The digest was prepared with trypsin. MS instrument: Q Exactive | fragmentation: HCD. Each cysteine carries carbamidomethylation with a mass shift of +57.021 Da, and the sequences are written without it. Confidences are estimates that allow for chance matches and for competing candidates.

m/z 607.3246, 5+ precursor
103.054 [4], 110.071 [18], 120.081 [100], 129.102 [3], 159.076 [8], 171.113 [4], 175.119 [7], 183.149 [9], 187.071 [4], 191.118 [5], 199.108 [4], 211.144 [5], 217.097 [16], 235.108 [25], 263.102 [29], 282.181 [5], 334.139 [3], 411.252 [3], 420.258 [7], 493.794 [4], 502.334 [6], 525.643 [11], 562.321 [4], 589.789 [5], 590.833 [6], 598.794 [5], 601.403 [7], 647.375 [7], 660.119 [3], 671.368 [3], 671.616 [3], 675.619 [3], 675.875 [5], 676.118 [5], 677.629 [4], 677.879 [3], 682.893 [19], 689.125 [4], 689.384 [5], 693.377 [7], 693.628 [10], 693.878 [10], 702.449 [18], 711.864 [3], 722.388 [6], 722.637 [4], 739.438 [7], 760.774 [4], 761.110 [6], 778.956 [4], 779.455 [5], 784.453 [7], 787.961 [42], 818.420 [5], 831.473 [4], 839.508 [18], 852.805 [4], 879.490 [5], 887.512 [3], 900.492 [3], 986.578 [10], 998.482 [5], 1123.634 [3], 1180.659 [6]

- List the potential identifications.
  * FDAGSGM[Oxidation]ATIRHPTPLALGHFHTVTLLR (prob. 0.99)

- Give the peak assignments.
  y1 175.119 | y4 502.334 | y5 601.403 | y6 702.449 | y7 839.508 | y7^2+ 420.258 | y8 986.578 | y8^2+ 493.794 | y9 1123.634 | y9^2+ 562.321 | y10 1180.659 | y10^2+ 590.833 | y11^2+ 647.375 | y12^2+ 682.893 | y13^2+ 739.438 | y14^2+ 787.961 | y14^3+ 525.643 | y20^3+ 760.774 | y21^3+ 784.453 | y25^3+ 900.492 | b2 263.102 | b3 334.139 | y7-18^2+ 411.252 | y14-18^2+ 778.956 | y14-17^2+ 779.455 | a2 235.108 | int. DA-28 159.076 | int. LG 171.113 | int. PL-28 183.149 | int. DA 187.071 | int. PT 199.108 | int. PL 211.144 | int. PLA 282.181 | imm(H) 110.071 | imm(F) 120.081 | y20^3+ isotope 761.110

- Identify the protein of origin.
  Basement membrane-specific heparan sulfate proteoglycan core protein (HSPG2, P98160), residues 3737 to 3764.

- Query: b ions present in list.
  b2 and b3.